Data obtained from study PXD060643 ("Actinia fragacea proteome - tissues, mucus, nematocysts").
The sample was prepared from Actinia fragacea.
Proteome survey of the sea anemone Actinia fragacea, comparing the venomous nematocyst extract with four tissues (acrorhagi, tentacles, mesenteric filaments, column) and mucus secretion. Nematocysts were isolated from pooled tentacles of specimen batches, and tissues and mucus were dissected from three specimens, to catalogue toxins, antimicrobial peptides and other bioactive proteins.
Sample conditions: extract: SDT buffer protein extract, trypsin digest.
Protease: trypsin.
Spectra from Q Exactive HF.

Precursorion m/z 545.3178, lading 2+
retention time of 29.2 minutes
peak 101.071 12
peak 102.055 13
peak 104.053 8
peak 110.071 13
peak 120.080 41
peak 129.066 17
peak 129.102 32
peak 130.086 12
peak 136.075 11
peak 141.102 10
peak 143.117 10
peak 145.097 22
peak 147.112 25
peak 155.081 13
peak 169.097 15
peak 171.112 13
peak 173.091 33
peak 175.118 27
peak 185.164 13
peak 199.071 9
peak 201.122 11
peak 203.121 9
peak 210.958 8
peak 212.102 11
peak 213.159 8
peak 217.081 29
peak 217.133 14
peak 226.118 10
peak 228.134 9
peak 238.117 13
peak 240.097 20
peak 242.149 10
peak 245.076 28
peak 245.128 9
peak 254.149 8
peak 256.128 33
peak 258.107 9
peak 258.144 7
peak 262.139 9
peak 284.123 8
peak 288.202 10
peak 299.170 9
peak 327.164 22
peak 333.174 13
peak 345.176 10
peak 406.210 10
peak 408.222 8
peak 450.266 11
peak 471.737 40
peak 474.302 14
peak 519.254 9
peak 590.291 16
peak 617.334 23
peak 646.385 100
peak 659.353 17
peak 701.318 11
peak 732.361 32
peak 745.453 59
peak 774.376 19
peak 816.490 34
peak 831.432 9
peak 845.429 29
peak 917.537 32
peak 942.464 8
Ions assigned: 175.118 is y1 +R, 288.202 is y2 +L, 474.302 is y4 +SV, 646.385 is y6 +TA, 745.453 is y7 +V, 816.490 is y8 +A, 917.537 is y9 +T, 173.091 is b2 +AT, 345.176 is b4 +TA, 450.266 is y9-H2O++, 155.081 is b2-H2O, 256.128 is b3-H2O, 327.164 is b4-H2O, 145.097 is a2, 258.144 is internal-ASV
Top candidate: ATTAVTASVLR
Reliability: 99%
Monoisotopic mass: 1088.6190 Da; Mass error: +1.9 ppm; Bond coverage: 7 of 10; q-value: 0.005; Precursor neutral mass: 1088.621 Da; Cleavage: one end was not made by the enzyme